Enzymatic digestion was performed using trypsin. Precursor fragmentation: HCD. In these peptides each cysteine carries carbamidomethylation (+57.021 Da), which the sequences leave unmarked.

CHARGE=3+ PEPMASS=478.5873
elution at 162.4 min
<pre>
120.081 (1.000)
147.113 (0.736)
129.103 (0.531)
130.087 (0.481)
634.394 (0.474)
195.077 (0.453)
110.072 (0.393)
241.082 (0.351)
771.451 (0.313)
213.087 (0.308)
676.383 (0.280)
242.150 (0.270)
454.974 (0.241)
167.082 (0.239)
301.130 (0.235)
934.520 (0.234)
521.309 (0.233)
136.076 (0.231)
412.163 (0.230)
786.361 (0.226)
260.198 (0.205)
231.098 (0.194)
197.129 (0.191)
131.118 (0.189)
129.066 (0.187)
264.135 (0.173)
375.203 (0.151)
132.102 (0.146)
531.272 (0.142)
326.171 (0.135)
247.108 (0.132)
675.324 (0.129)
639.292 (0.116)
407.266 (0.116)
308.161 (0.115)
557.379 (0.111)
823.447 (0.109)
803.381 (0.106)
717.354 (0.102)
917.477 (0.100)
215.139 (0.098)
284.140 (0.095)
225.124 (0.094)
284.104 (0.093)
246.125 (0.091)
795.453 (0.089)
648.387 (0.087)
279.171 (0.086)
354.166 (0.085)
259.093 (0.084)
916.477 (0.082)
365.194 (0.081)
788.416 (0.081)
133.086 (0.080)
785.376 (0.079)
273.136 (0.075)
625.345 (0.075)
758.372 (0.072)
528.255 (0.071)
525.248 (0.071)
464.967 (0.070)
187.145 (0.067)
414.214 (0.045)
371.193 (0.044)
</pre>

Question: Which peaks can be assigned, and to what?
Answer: imm(H) (110.072); imm(F) (120.081); y1-H2O+ (129.103); y1-NH3+ (130.087); imm(Y) (136.076); y1+ (147.113); a2+ (231.098); b2-H2O+ (241.082); internal IQ (242.150); b2+ (259.093); y2+ (260.198); internal YH-CO (273.136); internal YH (301.130); b3-H2O+ (354.166); internal HLN (365.194); internal EIQ (371.193); internal LNF (375.203); y3+ (407.266); internal YHL (414.214); y4+ (521.309); internal YHLN (528.255); y5+ (634.394); y6+ (771.451); y7+ (934.520)

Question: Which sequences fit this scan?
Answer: EEIQYHLNFLK
Probability: 0.99

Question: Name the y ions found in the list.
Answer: y1, y2, y3, y4, y5, y6 and y7.

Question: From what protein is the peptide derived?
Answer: Centromere protein Q (CENPQ, Q7L2Z9), residues 104 to 114.

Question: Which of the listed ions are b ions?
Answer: b2.

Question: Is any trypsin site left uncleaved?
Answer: Count: 0.